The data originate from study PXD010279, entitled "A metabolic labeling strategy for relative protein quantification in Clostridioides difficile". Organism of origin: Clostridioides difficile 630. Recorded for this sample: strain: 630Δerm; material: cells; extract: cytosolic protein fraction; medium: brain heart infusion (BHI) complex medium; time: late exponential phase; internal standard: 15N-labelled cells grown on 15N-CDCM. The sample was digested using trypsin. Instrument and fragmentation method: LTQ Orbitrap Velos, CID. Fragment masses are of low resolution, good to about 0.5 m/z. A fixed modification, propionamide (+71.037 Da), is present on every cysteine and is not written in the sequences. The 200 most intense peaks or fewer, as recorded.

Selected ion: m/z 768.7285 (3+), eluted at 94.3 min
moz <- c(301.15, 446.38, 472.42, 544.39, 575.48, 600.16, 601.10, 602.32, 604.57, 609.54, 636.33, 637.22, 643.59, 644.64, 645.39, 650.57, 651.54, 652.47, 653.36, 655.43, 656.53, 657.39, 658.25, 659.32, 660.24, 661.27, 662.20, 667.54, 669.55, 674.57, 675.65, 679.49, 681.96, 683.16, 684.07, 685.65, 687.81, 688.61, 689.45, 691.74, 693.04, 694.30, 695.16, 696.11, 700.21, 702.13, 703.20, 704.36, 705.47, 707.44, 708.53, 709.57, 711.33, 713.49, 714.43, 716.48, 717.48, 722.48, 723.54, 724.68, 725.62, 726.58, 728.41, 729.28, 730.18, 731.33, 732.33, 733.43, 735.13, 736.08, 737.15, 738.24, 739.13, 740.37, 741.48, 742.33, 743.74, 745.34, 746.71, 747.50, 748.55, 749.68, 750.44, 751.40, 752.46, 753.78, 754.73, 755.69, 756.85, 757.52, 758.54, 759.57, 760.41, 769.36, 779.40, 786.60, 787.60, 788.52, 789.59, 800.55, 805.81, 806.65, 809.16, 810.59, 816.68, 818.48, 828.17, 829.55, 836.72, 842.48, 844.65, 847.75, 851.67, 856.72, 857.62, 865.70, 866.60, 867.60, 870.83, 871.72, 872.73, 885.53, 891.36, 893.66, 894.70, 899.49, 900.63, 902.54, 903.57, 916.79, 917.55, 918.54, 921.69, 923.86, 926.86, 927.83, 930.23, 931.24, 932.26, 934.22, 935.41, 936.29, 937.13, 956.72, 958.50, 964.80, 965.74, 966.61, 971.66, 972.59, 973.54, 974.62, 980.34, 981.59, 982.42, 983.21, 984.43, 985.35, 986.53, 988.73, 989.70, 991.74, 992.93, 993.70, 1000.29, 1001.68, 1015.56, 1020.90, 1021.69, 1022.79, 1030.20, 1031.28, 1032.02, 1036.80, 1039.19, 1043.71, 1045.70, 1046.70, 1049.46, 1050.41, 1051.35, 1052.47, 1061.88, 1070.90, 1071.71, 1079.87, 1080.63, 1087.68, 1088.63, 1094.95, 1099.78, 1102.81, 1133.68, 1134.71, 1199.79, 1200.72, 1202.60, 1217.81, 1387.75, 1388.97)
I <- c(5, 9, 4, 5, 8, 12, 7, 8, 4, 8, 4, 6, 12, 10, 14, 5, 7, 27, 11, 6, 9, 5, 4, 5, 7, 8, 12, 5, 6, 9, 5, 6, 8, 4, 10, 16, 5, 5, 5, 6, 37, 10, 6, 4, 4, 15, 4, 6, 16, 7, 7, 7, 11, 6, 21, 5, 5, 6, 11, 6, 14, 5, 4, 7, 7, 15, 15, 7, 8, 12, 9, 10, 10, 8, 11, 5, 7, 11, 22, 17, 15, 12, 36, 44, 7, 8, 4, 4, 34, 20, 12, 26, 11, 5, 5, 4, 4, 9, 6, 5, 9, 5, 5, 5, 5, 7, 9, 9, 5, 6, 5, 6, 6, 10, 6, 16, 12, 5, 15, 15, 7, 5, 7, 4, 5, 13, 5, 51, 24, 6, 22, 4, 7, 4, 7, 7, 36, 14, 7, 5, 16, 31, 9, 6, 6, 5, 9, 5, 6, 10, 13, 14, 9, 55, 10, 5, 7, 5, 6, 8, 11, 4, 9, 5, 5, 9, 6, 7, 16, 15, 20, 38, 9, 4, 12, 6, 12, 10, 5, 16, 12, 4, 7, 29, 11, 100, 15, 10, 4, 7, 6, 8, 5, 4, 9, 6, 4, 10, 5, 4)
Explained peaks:
446.38 → y4
575.48 → y5
674.57 → y6
788.52 → y7
902.54 → y8
1001.68 → y9
1102.81 → y10
1217.81 → y11
609.54 → y11^2
1387.75 → y13
694.30 → y13^2
600.16 → b5
731.33 → b6
818.48 → b7
917.55 → b8
1087.68 → b10
1202.60 → b11
652.47 → b12^2
702.13 → b13^2
865.70 → b16^2
930.23 → b17^2
973.54 → b18^2
1030.20 → b19^2
1079.87 → b20^2
899.49 → b8-H2O
693.04 → b13-H2O^2
675.65 → y6 M+1
789.59 → y7 M+1
900.63 → b8-H2O M+1
903.57 → y8 M+1
918.54 → b8 M+1
Suggested sequence: KENEVMSVGLDTVNNVESLVK, 99%
Mass error: -1.8 ppm; Matched intensity: 25%; Neutral mass: 2303.164 Da; Order taken from the database: K1-V5, G9-L10